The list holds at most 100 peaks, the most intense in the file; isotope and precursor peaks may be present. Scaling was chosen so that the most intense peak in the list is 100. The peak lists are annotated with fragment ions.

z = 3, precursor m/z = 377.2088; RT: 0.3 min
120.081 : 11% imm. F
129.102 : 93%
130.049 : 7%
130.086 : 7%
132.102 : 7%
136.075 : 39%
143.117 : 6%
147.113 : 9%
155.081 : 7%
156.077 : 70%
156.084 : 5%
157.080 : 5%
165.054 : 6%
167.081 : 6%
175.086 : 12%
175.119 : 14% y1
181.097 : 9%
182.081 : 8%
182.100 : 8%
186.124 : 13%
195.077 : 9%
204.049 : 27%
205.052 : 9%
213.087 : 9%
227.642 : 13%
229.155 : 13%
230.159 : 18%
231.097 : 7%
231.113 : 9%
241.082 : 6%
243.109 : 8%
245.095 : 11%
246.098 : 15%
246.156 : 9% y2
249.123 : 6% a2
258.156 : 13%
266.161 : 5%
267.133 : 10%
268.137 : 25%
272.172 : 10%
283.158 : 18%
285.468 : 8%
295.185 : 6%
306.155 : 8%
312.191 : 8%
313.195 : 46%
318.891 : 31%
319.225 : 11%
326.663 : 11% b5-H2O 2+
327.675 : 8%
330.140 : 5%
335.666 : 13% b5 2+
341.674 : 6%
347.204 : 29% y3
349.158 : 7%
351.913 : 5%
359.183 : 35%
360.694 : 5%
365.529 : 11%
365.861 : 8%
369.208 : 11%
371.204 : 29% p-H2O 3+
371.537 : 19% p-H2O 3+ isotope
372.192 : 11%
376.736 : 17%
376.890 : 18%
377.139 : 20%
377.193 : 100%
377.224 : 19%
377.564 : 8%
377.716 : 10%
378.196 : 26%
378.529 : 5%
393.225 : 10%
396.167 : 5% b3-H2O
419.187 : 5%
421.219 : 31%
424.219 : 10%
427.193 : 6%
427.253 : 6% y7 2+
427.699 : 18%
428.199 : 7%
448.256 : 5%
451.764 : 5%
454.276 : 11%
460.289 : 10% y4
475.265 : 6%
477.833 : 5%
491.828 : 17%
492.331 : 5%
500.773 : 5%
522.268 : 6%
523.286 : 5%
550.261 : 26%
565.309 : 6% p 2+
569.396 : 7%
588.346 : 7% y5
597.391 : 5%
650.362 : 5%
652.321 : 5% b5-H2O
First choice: EFHKQITAR - 90%
Modifications: none | Formula: C50H80N16O14 | Monoisotopic mass: 1128.6040 Da | Precursor error: +0.5 ppm | From protein: Phosphatidylglycerophosphatase and protein-tyrosine phosphatase 1 (PTPMT1, Q8WUK0) | Position in protein: 181-189 | Residues whose order the peaks leave open: E1-F2, H3-K4

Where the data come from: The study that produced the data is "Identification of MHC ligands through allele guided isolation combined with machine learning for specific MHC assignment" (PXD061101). The origin of the sample is Homo sapiens. Conditions of this sample: strain: LP-1; material: cell line MHC class I immunopeptides; extract: sequential acetonitrile elution (mix). Peptides analyzed as is, no protease digest. MS2 spectra: HCD, acquired on Q Exactive.